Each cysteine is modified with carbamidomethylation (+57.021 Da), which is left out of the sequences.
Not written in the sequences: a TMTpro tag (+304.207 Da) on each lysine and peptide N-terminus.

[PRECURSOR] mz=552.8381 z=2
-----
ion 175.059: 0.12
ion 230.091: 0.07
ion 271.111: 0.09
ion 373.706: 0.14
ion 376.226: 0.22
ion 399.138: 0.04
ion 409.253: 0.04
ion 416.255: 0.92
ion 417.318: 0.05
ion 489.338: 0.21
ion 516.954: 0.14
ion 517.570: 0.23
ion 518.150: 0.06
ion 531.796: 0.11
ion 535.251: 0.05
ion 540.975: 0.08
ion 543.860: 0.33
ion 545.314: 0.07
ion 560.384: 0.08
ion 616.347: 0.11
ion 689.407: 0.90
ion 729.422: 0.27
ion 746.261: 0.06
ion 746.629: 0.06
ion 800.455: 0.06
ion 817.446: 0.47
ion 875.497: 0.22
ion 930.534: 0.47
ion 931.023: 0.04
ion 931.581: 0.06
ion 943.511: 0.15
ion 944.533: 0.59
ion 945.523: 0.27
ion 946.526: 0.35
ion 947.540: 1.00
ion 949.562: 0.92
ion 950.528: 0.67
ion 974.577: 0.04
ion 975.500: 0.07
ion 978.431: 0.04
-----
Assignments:
y4 416.255
y5 +E 545.314
y6 +A 616.347
y7 +L 729.422
b2 +AL 489.338
b3 +A 560.384
b4 +E 689.407
b6 +GA 817.446
b7 +L 930.534
Top candidate: ALAEGALR, probability 95%
Modified residues: only the fixed ones; Chemical formula: C42[13C]7H86N12[15N]2O14; Calculated mass: 1103.6623 Da; Error: -0.6 ppm; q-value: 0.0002; Source protein: Aminopeptidase N (KY5_2765, A0A291Q8I6); Residues: 634-641; Neutral mass: 1103.662 Da; Residues whose order the peaks leave open: G5-A6

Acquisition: Organism: Streptomyces formicae. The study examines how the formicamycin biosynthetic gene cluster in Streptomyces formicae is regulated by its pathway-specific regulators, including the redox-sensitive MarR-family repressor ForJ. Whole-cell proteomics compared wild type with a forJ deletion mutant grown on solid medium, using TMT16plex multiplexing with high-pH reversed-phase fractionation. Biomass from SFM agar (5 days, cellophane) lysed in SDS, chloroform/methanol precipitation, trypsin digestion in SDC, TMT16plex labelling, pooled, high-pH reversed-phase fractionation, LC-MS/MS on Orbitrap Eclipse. Enzyme used for proteolysis: trypsin. Spectra from Orbitrap Eclipse, fragmentation method CID.